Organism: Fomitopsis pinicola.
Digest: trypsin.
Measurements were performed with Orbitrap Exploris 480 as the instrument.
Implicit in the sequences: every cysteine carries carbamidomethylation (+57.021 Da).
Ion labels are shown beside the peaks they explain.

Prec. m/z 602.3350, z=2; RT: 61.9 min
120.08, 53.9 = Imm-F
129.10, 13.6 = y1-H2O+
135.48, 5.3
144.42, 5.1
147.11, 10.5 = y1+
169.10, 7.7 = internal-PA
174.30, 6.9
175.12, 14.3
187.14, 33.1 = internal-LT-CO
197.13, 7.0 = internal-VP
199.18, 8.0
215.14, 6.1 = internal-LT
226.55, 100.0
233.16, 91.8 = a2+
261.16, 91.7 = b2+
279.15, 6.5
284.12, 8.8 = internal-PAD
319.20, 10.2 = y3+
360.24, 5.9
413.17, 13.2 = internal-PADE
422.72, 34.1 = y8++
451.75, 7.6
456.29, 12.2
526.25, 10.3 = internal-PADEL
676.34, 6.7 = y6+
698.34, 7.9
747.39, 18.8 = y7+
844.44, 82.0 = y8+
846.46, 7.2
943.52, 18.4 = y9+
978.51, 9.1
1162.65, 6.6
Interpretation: FLVPADELTAK (confidence 99%)
Modifications: none; Precursor error: +0.6 ppm; Share of listed intensity explained: 72%; Bond coverage: 6 of 10; Measured neutral mass: 1202.655 Da; Order not fixed by the main ion series: F1-L2, D6-L8, T9-A10